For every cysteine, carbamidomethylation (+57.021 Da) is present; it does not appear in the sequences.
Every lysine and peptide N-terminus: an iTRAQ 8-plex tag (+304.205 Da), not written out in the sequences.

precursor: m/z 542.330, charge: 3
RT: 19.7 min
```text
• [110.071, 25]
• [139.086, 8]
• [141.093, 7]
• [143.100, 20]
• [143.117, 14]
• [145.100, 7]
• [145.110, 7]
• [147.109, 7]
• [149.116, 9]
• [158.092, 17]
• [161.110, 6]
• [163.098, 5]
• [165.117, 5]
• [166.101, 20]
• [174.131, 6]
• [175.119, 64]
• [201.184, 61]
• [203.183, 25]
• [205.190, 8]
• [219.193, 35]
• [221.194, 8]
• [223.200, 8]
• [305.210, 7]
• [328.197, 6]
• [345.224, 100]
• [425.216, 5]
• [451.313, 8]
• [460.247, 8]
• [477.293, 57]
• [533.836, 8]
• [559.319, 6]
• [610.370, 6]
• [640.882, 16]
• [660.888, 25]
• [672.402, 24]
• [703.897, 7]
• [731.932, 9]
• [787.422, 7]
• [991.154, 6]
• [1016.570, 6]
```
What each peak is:
345.224 y3
175.119 y1
477.293 b3 2+
660.888 b7-NH3 2+
672.402 y6
158.092 y1-NH3
640.882 b6 2+
533.836 b4 2+
460.247 y4
305.210 tag ion
787.422 y7
559.319 y5
610.370 y8 2+
328.197 y3-NH3
Shortlist:
1. TKDIVN(deam)GLR 99%
PTMs: deamidation on N6 | Chemical formula: C57[13C]14H125N19[15N]2O21 | Calculated mass: 1623.9769 Da | Intensity explained: 51% | Neutral mass: 1623.968 Da | Order not fixed by the main ion series: G7-L8

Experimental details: Protease: trypsin. For these measurements the instrument was Q Exactive.